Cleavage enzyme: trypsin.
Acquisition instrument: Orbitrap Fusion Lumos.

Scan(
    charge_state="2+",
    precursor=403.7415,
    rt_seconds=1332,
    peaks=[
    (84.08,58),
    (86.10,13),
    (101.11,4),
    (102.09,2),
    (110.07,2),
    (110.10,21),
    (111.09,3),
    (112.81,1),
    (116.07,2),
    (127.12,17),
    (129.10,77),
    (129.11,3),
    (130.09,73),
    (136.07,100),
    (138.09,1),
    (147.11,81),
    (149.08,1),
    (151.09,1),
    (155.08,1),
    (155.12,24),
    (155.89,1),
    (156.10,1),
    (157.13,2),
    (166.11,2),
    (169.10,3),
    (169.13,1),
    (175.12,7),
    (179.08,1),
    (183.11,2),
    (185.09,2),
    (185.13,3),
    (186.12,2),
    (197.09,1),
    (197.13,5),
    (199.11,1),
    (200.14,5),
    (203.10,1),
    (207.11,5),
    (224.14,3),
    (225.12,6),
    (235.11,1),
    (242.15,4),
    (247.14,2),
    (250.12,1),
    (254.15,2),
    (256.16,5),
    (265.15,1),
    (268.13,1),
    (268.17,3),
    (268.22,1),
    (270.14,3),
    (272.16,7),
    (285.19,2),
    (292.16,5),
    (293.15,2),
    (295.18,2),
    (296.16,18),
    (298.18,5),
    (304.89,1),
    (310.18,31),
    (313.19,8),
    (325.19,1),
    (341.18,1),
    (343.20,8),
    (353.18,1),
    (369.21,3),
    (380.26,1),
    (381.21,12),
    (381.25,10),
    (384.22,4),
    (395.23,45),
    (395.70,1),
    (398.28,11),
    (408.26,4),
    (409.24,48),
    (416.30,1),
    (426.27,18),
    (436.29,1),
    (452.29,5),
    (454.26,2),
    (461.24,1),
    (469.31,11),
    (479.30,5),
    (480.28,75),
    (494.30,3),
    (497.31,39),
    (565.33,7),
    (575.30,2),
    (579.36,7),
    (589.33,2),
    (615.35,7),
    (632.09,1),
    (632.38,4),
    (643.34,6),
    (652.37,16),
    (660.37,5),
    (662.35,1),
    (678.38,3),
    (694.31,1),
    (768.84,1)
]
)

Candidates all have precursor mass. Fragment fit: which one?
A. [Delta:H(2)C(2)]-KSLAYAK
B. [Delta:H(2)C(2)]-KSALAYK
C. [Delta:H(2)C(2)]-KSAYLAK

[Delta:H(2)C(2)]-KSALAYK (B).

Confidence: 90%
Annotated peaks:
- imm K-NH3, 84.08
- imm L/I, 86.10
- imm K, 101.11
- a1, 127.12
- y1-H2O, 129.10
- y1-NH3, 130.09
- imm Y, 136.07
- y1, 147.11
- b1, 155.12
- int(AL-CO), 157.13
- int(AL), 185.13
- int(AY-CO), 207.11
- b2-H2O, 224.14
- b2-NH3, 225.12
- int(AY), 235.11
- b2, 242.15
- int(SAL-H2O), 254.15
- int(ALA), 256.16
- int(SAL), 272.16
- a3, 285.19
- y2-H2O, 292.16
- y2-NH3, 293.15
- b3-H2O, 295.18
- b3-NH3, 296.16
- y2, 310.18
- b3, 313.19
- int(SALA), 343.20
- y3, 381.21
- prec-NH3(2+), 395.23
- a4, 398.28
- b4-H2O, 408.26
- b4-NH3, 409.24
- b4, 426.27
- a5, 469.31
- b5-H2O, 479.30
- b5-NH3, 480.28
- y4, 494.30
- b5, 497.31
- y5, 565.33
- a6, 632.38
- b6-NH3, 643.34
- y6, 652.37
- b6, 660.37